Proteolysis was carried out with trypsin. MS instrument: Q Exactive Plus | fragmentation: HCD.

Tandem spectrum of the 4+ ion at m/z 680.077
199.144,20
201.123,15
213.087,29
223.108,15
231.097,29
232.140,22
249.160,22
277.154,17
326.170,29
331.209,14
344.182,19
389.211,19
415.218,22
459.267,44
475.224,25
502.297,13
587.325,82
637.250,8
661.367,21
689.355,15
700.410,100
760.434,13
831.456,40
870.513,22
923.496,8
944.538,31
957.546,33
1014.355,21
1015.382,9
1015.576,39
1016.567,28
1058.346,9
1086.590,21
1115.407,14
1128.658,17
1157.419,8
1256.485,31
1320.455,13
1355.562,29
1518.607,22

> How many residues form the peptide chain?
Residues: 24.

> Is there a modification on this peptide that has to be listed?
Yes, specifically carbamidomethylation on C6.

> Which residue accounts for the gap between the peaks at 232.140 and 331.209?
The separation is 99.069, consistent with valine (V) at residue mass 99.068.

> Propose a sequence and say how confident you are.
VVNDDC(+57.02)THEADVYIESGIIQQVGR
Confidence in the match: 0.99

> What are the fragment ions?
199.14 b2, 232.14 y2, 249.16 internal YI-CO, 277.15 internal YI, 331.21 y3, 459.27 y4, 587.33 y5, 700.41 y6, 870.51 y8, 957.55 y9, 1086.59 y10, 1256.49 b11, 1355.56 b12, 1518.61 b13

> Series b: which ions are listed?
b2, b11, b12 and b13.

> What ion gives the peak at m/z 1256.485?
It is b11 at m/z 1256.485: the first 11 residues (VVNDDCTHEAD), charge 1+.